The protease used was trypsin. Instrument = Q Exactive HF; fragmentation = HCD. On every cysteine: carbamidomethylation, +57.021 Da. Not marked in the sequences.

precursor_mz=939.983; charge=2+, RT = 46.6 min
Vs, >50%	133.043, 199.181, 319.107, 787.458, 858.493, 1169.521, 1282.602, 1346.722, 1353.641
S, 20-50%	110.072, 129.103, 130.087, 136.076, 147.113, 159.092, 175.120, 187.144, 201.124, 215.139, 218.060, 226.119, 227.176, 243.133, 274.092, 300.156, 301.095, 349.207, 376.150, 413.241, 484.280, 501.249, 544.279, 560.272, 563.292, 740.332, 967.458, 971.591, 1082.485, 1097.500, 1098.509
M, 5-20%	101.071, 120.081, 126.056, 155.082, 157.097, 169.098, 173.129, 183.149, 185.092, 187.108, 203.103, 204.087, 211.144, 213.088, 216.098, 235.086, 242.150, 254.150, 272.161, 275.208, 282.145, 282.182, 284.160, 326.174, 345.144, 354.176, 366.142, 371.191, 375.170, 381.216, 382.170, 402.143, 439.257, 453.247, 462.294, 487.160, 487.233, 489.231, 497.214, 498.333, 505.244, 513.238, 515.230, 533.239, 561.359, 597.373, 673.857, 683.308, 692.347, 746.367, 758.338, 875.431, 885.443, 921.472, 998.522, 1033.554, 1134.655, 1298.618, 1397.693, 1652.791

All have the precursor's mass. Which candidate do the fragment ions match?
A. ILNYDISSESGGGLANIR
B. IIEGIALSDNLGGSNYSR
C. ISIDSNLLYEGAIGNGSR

Option B.

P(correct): 0.99
Annotated peaks:
ion	m/z
immonium Y	136.08
y1+	175.12
a2+	199.18
b2+	227.18
internal GIA	242.15
internal ALS-H2O	254.15
internal ALS	272.16
internal IEG-H2O	282.15
internal IEG	300.16
internal EGIA	371.19
b4+	413.24
y10-NH3++	533.24
y6+	683.31
y7+	740.33
y9+	967.46
y10+	1082.49
y11+	1169.52
y12+	1282.60
y13+	1353.64
y16+	1652.79